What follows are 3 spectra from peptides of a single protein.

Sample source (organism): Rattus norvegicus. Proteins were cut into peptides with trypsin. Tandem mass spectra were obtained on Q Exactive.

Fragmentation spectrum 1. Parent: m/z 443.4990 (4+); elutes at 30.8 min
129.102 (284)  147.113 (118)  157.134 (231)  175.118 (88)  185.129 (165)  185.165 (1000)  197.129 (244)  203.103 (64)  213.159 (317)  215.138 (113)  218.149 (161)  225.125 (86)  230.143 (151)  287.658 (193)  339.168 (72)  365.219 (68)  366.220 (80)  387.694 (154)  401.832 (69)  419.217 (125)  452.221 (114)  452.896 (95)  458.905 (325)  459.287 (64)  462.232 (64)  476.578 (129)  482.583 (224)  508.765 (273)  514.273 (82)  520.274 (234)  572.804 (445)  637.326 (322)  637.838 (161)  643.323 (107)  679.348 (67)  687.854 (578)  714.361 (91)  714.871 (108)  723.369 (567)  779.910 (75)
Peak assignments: 157.13 (int(LA-CO)) | 175.12 (y(1)) | 185.13 (int(LA)) | 185.17 (a(2)) | 213.16 (b(2)) | 230.14 (y(3)^2+) | 287.66 (y(4)^2+) | 387.69 (y(6)^2+) | 452.22 (y(7)^2+) | 458.91 (y(11)^3+) | 459.29 (y(3)) | 482.58 (y(12)^3+) | 508.77 (y(8)^2+) | 520.27 (y(13)^3+) | 572.80 (y(9)^2+) | 637.33 (y(10)^2+) | 679.35 (y(11)-NH3^2+) | 687.85 (y(11)^2+) | 714.36 (y(12)-H2O^2+) | 714.87 (y(12)-NH3^2+) | 723.37 (y(12)^2+) | 779.91 (y(13)^2+)
Peptide call: LVLATEKLEAEDRQR
Confidence: 99%

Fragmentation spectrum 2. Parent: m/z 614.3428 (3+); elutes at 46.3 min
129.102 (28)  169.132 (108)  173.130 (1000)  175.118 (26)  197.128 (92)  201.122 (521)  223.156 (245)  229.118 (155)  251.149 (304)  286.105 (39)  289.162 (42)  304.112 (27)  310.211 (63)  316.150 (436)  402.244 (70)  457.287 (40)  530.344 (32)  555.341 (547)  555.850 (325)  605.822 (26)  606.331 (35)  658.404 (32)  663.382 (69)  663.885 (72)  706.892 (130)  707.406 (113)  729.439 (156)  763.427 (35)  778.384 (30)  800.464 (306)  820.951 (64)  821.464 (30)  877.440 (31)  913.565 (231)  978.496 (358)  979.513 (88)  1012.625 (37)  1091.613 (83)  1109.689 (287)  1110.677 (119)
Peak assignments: 169.13 (int(PV-CO)) | 173.13 (a(2)) | 175.12 (y(1)) | 197.13 (int(PV)) | 201.12 (b(2)) | 229.12 (int(LD)) | 286.11 (int(STD-H2O)) | 289.16 (y(2)) | 304.11 (int(STD)) | 310.21 (int(PVL)) | 316.15 (b(3)) | 402.24 (y(3)) | 457.29 (y(8)^2+) | 530.34 (y(4)) | 555.34 (y(10)^2+) | 658.40 (y(5)) | 663.38 (y(12)^2+) | 663.89 (y(12)^2+ isotope) | 706.89 (y(13)^2+) | 729.44 (y(6)) | 763.43 (y(14)^2+) | 800.46 (y(7)) | 820.95 (y(15)^2+) | 913.57 (y(8)) | 1012.63 (y(9)) | 1109.69 (y(10))
Peptide call: SLDLSTDPVLAAQKINR
Confidence: 99%

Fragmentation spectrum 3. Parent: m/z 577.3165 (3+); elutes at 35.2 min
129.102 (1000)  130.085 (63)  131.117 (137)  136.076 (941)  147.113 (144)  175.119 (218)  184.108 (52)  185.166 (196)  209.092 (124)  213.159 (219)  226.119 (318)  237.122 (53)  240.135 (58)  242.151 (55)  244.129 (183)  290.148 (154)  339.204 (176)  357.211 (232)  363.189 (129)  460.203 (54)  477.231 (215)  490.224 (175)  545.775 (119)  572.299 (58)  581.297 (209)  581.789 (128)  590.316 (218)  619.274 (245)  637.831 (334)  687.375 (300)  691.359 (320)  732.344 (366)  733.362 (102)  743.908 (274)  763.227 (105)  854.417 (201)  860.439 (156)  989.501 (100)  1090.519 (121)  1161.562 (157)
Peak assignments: 175.12 (y(1)) | 185.17 (int(LV-CO)) | 213.16 (int(LV)) | 226.12 (b(2)-H2O) | 244.13 (b(2)) | 290.15 (y(2)) | 339.20 (b(3)-H2O) | 357.21 (b(3)) | 490.22 (y(4)) | 545.78 (y(9)^2+) | 581.30 (y(10)^2+) | 619.27 (y(5)) | 637.83 (y(11)^2+) | 687.38 (y(12)^2+) | 732.34 (y(6)) | 743.91 (y(13)^2+) | 860.44 (y(7)) | 989.50 (y(8)) | 1090.52 (y(9)) | 1161.56 (y(10))
Peptide call: DKLVLATEKLEAEDR
Confidence: 99%

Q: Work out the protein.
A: Angiotensinogen (Agt, P01015).

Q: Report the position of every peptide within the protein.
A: DKLVLATEKLEAEDR (77-91), LVLATEKLEAEDRQR (79-93), SLDLSTDPVLAAQKINR (228-244).

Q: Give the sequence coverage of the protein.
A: The sequence coverage is 34 of 477 residues, equal to 7%.